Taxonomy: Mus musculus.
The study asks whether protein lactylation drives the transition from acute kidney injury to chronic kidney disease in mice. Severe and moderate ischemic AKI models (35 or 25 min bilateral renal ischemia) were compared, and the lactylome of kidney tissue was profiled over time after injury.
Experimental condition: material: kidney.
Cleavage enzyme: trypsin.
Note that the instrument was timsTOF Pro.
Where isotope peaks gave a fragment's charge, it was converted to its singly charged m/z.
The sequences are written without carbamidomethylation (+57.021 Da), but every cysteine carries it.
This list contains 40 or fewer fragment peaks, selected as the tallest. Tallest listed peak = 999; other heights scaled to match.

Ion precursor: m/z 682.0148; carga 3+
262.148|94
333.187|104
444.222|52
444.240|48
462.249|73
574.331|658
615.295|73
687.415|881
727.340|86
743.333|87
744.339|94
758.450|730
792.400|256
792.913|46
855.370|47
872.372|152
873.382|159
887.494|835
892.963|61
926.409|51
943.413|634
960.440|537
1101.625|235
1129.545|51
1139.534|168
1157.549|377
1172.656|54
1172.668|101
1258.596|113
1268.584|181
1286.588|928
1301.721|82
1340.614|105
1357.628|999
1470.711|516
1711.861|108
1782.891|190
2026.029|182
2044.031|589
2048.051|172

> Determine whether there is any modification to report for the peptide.
Yes. To be listed: hydroxyisobutyrylation on K9.

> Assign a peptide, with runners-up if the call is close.
ERQEAEEAK[hydroxyisobutyryl]EALLQASR
Reliability: 90%
Also possible: -

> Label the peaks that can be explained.
1357.628: b11
1286.588: b10
687.415: y6
887.494: y8
758.450: y7
574.331: y5
943.413: b8
2044.031: precursor
1470.711: b12
1157.549: b9
792.400: b13++
1101.625: y9
1782.891: b15
1268.584: b10-H2O
1139.534: b9-H2O
873.382: b7 isotope
872.372: b7
1258.596: a10
1711.861: b14
1340.614: b11-NH3
333.187: y3
1172.668: y10
262.148: y2
743.333: b6
727.340: b12-NH3++
1301.721: y11
444.222: y4-NH3
1129.545: a9